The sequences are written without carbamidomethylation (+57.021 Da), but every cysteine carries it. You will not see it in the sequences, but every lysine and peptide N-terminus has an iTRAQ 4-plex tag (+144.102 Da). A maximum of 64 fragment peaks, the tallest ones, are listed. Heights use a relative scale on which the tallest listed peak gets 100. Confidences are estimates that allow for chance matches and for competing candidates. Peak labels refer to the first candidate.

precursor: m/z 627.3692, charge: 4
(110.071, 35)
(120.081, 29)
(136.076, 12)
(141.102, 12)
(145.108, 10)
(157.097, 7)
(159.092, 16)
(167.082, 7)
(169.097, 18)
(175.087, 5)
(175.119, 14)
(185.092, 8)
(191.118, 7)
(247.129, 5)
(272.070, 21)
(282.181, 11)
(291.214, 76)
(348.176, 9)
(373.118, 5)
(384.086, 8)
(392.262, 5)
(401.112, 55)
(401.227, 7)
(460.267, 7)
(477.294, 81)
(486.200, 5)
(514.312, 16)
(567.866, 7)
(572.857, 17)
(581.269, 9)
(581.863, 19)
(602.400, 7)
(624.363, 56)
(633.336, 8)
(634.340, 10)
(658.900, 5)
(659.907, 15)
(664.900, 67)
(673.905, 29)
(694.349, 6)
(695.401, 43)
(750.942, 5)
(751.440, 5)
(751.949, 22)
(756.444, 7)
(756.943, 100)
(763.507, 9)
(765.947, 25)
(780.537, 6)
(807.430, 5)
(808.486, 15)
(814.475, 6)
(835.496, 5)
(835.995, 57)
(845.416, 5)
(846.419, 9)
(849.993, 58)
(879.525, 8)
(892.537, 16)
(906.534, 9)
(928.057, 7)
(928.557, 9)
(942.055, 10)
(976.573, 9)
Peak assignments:
y_1	291.214
y_2	477.294
y_3	624.363
y_4	695.401
y_5	808.486
y_6	879.525
y_7	976.573
b_5	780.537
b_9^2	581.863
b_11^2	673.905
b_13^2	765.947
b_14^2	814.475
b_15^2	849.993
b_16^2	906.534
b_17^2	942.055
y_2-NH3	460.267
b_5-NH3	763.507
b_9-H2O^2	572.857
b_11-H2O^2	664.900
b_13-H2O^2	756.943
internal-PA-CO	141.102
internal-SP-CO	157.097
internal-SP-H2O	167.082
internal-PA	169.097
internal-SP	185.092
internal-PAL	282.181
immonium F	120.081
immonium W	159.092
tag ion	145.108
Candidates, best first:
  RRPILPPTSPSPSPALAFWK (confidence 0.99)
Chemical formula: C113[13C]6H188N30[15N]2O27
Calculated monoisotopic mass: 2505.4464 Da
Precursor error: +0.5 ppm

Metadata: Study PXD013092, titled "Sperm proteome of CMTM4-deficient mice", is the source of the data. The analysed material came from Mus musculus. Protein digestion was performed with trypsin. Data acquired on Q Exactive.